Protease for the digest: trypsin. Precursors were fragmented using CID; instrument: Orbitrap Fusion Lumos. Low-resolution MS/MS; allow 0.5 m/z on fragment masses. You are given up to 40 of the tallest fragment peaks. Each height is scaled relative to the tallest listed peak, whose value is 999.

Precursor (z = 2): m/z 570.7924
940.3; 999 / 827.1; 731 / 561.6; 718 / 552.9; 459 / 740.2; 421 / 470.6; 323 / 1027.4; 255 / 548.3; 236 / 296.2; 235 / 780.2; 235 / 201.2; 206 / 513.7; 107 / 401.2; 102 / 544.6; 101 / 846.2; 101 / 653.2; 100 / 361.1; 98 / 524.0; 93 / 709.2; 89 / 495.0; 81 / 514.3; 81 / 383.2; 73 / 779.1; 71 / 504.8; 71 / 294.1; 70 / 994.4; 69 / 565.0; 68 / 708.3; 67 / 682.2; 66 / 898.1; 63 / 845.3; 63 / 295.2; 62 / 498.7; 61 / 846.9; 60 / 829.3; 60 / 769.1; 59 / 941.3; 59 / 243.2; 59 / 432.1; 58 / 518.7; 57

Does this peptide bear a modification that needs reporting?
Nope.

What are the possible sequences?
* ISLSSEFTEK | almost certain

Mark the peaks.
{"b2": 201.2, "b3-H2O": 296.2, "b4-H2O": 383.2, "b4": 401.2, "y8^2+": 470.6, "y9^2+": 514.3, "y4": 524.0, "precursor-H2O^2+": 561.6, "y5": 653.2, "y6": 740.2, "y7": 827.1, "y8": 940.3, "y8 isotope": 941.3, "b9": 994.4, "y9": 1027.4}

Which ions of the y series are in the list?
y4, y5, y6, y7, y8 and y9.